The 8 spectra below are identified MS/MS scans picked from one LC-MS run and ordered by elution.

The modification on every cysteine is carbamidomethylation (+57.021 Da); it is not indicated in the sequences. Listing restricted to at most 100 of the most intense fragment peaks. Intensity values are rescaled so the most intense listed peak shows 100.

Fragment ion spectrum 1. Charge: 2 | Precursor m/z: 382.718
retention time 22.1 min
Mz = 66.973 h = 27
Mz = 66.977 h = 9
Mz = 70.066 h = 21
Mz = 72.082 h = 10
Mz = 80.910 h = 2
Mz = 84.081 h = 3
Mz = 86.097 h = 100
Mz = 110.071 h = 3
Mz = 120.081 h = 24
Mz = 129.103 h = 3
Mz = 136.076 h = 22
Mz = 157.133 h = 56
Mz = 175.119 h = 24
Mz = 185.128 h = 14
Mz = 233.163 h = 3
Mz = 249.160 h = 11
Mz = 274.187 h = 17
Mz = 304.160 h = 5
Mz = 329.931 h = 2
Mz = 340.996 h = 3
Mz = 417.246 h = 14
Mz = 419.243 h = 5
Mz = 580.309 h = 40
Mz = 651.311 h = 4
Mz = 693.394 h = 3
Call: AIAAAYGK
Posterior probability: 0.90
Share of listed intensity explained: 57% | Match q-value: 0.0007
Ion assignments:
immonium K-NH3	84.081
immonium L/I	86.097
y1-H2O	129.103
immonium Y	136.076
a2	157.133
b2	185.128
y6	580.309
y7	693.394

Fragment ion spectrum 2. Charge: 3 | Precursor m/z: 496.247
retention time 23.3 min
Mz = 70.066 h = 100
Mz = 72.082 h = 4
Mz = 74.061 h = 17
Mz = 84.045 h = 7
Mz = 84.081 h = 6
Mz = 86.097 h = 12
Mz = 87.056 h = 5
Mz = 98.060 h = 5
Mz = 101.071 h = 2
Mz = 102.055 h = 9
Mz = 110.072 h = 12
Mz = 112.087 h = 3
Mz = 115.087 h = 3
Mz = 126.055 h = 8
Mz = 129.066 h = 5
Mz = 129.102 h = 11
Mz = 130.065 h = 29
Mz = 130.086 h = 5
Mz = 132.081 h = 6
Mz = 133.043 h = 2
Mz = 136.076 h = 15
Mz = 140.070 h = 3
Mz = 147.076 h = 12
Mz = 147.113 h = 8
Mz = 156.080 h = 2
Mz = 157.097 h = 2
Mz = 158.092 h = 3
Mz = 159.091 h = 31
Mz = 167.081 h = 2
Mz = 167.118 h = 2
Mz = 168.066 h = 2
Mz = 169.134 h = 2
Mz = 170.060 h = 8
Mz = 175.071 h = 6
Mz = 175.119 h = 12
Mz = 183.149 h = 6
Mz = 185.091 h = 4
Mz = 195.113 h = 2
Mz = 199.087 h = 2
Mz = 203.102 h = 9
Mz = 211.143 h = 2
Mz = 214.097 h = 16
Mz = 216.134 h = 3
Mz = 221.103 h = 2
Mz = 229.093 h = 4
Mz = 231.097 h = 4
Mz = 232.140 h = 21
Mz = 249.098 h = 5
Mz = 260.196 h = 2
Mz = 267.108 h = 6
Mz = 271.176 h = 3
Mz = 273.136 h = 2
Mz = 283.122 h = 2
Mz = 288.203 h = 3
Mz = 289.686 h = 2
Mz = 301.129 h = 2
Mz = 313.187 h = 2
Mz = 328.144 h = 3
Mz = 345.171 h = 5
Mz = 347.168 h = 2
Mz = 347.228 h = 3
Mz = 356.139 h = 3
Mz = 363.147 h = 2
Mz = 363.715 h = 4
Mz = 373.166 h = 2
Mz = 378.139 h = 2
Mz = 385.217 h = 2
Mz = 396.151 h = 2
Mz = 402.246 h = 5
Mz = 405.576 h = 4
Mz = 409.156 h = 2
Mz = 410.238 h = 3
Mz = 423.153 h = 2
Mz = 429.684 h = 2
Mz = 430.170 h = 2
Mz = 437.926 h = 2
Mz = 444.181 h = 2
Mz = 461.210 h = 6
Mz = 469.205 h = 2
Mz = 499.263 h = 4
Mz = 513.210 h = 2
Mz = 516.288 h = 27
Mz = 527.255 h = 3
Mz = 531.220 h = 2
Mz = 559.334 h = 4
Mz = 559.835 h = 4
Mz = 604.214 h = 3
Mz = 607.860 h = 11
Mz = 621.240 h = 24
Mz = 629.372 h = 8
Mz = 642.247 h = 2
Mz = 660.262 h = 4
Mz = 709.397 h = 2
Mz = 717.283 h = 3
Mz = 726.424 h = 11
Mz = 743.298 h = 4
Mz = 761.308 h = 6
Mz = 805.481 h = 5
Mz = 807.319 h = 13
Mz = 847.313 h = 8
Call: TEEHYTPLNNIR
Posterior probability: 0.99
Share of listed intensity explained: 49% | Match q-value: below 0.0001
Ion assignments:
immonium P	70.066
a1	74.061
immonium E-H2O	84.045
immonium L/I	86.097
immonium N	87.056
immonium E	102.055
immonium H	110.072
immonium R-NH3	112.087
immonium Y	136.076
y1-NH3	158.092
y1	175.119
internal PL-CO	183.149
a2	203.102
internal PL	211.143
internal NN	229.093
b2	231.097
internal EH-H2O	249.098
internal EH	267.108
y2-NH3	271.176
internal HY-CO	273.136
y2	288.203
internal HY	301.129
y6 2+	363.715
internal EEH-H2O	378.139
y3-NH3	385.217
internal EEH	396.151
y3	402.246
b7 2+	429.684
internal EHY	430.170
y4-NH3	499.263
y4	516.288
internal EHYT	531.220
y5	629.372
b5-H2O	642.247
b5	660.262
y6-NH3	709.397
y6	726.424
b6-H2O	743.298
b6	761.308
Probable co-eluting peptide: WWCNDGR [z=2] - y2 232.140, y3 347.168, b2 373.166, y4 461.210, y5 621.240, y6 807.319

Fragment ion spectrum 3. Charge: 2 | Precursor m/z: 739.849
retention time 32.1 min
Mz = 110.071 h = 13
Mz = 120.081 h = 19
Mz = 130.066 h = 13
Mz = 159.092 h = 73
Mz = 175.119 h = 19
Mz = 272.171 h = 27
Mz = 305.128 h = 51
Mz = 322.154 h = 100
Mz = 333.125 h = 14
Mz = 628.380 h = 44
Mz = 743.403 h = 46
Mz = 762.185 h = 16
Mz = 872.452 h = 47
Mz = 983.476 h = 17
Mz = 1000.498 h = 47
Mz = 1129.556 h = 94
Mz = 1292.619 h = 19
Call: WYEQEDATALPR
Posterior probability: 0.99
Share of listed intensity explained: 81% | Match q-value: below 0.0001
Ion assignments:
immonium W	159.092
y1	175.119
y2	272.171
a2	322.154
y6	628.380
y7	743.403
y8	872.452
y9-NH3	983.476
y9	1000.498
y10	1129.556
y11	1292.619

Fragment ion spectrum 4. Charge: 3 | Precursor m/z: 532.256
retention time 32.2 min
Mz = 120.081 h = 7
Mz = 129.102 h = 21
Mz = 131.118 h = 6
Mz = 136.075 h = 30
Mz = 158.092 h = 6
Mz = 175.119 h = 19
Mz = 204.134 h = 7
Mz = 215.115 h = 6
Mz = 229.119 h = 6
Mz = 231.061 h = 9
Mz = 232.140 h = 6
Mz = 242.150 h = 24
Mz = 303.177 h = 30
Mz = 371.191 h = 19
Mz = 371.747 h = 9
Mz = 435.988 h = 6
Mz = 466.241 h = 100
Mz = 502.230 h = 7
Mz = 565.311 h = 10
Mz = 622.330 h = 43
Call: IQEMLDDQGVYAGR
Posterior probability: 0.99
Share of listed intensity explained: 85% | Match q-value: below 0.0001
Ion assignments:
immonium Y	136.075
y1-NH3	158.092
y1	175.119
y2-NH3	215.115
internal LD	229.119
internal DD	231.061
y2	232.140
b2	242.150
y3	303.177
b3	371.191
y4	466.241
b4	502.230
y5	565.311
y6	622.330

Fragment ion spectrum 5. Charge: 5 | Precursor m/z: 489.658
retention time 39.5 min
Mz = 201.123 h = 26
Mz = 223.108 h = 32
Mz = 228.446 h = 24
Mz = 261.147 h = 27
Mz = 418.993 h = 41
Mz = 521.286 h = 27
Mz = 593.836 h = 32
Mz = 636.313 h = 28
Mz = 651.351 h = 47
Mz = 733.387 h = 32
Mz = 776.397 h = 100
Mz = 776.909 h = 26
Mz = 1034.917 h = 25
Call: VVEHVDITSYDARPIIDSMRK
Posterior probability: 0.90
Share of listed intensity explained: 56% | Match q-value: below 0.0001
Ion assignments:
y4 2+	261.147
y4	521.286
y10 2+	593.836
y5	636.313
y11 2+	651.351
y13 2+	776.397

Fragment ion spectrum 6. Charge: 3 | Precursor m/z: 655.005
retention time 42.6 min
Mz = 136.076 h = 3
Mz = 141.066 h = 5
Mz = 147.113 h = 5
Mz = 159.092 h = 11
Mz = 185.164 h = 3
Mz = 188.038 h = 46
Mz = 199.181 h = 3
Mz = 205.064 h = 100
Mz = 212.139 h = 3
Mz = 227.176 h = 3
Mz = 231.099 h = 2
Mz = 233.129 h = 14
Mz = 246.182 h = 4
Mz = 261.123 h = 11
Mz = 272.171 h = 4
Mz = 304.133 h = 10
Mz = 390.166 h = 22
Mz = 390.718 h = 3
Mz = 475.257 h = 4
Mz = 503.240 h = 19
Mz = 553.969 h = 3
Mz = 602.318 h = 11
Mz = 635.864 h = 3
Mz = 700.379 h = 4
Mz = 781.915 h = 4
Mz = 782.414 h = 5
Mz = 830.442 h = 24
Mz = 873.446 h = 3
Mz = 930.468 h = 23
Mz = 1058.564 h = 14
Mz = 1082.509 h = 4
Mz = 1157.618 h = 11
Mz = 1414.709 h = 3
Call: GM(ox)VPYEIVKGPTGDAWVK
Posterior probability: 0.99
Share of listed intensity explained: 71% | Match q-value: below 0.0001
Ion assignments:
immonium Y	136.076
b2-CH4SO	141.066
y1	147.113
immonium W	159.092
b2	205.064
internal PY-CO	233.129
y2	246.182
internal PY	261.123
b3	304.133
internal PYE	390.166
internal PYEIV	602.318
y12 2+	635.864
y13 2+	700.379
y14 2+	781.915
y14 2+ M+1	782.414
y15 2+	830.442
y8	873.446
y9	930.468
y10	1058.564

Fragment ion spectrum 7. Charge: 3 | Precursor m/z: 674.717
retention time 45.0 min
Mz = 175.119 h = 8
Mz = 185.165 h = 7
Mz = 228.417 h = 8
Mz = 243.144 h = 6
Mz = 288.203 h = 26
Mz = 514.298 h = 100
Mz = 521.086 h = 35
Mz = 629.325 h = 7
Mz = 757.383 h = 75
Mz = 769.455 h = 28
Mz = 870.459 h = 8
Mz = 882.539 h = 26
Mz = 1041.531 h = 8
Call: AGSVNKVILVGNLGADPEIR
Posterior probability: 0.90
Share of listed intensity explained: 85% | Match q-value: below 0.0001
Ion assignments:
y1	175.119
internal NK	243.144
y2	288.203
y4	514.298
y5	629.325
y7	757.383
b8	769.455
y8	870.459
b9	882.539
y10	1041.531

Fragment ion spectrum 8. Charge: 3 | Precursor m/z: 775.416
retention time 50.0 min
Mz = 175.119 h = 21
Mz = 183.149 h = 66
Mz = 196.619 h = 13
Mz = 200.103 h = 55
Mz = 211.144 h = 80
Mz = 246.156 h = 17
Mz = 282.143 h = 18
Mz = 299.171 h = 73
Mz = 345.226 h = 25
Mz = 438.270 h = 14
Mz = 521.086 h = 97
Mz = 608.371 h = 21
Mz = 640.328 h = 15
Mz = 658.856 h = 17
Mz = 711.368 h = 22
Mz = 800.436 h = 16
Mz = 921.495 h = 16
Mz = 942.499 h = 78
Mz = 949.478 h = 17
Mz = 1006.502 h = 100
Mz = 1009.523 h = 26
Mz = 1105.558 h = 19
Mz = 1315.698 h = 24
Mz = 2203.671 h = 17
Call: QAVPLVQSDAPLVGTGM(ox)EAVVAR
Posterior probability: 0.90
Share of listed intensity explained: 77% | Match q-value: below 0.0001
Ion assignments:
y1	175.119
internal PL-CO	183.149
b2	200.103
internal PL	211.144
y2	246.156
b3-NH3	282.143
b3	299.171
y3	345.226
internal PLVQ	438.270
b6	608.371
internal PLVQSD	640.328
y10-CH4SO	942.499
y9	949.478
y10	1006.502
b10	1009.523
y11	1105.558
y13	1315.698

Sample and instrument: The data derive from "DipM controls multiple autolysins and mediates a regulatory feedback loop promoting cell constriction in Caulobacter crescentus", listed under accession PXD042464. This one is from Caulobacter vibrioides. Formaldehyde-crosslinked cells grown in M2G with xylose were lysed (French press, Triton X-100), anti-FLAG magnetic bead pull-down, on-bead trypsin digestion, C18 cleanup, LC-MS/MS on Q Exactive Plus. Recorded for this sample: strain: NA1000 derivative; material: cells; extract: anti-FLAG co-immunoprecipitation after formaldehyde crosslinking. The proteins were cleaved with trypsin. Spectra were acquired by HCD fragmentation; the instrument was Q Exactive Plus.